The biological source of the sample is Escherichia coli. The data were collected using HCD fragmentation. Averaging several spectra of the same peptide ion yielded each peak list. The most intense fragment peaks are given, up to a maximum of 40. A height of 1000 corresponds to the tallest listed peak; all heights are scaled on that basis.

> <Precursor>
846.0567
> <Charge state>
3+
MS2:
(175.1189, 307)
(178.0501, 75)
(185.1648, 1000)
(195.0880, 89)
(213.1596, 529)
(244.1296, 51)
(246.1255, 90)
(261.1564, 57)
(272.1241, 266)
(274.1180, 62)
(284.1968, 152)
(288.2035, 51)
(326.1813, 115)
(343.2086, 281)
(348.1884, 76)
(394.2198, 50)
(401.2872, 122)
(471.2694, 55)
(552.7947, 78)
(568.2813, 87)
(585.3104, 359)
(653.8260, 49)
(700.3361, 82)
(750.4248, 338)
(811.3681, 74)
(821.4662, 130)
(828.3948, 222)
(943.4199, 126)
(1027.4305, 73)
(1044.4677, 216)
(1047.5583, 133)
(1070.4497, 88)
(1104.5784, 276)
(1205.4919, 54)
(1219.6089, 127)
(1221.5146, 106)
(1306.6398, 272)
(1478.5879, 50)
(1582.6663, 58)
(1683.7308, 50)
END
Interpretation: LVAM(diox)GGIGHTSC(cam)LYTDQDNQPAR [90%]
Modifications: dioxidation on M4 and carbamidomethylation on C12 | Chemical formula: C104H166N32O38S2 | Matched intensity: 59% | Cleavages seen: 10 of 22 | Source protein: Bifunctional aldehyde-alcohol dehydrogenase AdhE (adhE, P0A9Q7) | Protein positions: 359-381 | Taxon: Escherichia coli
Peak annotations: 175.1189: y1; 185.1648: a2; 195.0880: internal GH; 213.1596: b2; 246.1255: internal C(cam)L-CO; 274.1180: internal C(cam)L; 284.1968: b3; 326.1813: y3-NH3; 343.2086: y3; 471.2694: y4; 568.2813: y5-NH3; 585.3104: y5; 700.3361: y6; 811.3681: y7-NH3; 828.3948: y7; 943.4199: y8; 1044.4677: y9